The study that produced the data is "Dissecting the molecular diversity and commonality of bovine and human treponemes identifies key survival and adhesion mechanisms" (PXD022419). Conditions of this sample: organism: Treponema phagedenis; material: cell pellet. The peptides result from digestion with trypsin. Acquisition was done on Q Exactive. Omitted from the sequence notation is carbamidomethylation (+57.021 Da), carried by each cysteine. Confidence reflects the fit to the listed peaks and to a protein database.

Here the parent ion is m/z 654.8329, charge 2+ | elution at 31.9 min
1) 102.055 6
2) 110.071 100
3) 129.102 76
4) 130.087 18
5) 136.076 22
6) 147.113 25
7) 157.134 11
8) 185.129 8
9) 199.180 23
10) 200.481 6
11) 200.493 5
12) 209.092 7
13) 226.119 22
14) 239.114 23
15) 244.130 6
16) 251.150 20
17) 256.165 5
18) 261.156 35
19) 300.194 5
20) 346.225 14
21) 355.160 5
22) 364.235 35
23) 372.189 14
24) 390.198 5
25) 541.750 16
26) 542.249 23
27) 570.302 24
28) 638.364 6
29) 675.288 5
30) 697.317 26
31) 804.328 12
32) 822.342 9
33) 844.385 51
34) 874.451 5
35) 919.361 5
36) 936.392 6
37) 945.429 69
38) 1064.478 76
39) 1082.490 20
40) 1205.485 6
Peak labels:
m/z 110.071: immonium H
m/z 129.102: y1-H2O
m/z 1064.478: y9-H2O
m/z 945.429: y8
m/z 844.385: y7
m/z 261.156: y2
m/z 364.235: b3
m/z 697.317: y6
m/z 147.113: y1
m/z 239.114: int HT
m/z 199.180: a2
m/z 136.076: immonium Y
m/z 1082.490: y9
m/z 251.150: int LH
m/z 130.087: y1-NH3
m/z 541.750: y9^2
m/z 372.189: y3-H2O
m/z 346.225: b3-H2O
m/z 102.055: immonium E
m/z 244.130: y2-NH3
m/z 390.198: y3
Ranked matches:
1. ILHTFSGYENK [confident, 99%]
Modified residues: none
Calculated mass: 1307.6510 Da
Share of listed intensity explained: 79%
Bonds covered: 7 of 10
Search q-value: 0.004
Protein: Transcription termination/antitermination protein NusG (nusG, A0A0B7GX15)
Measured neutral mass: 1307.651 Da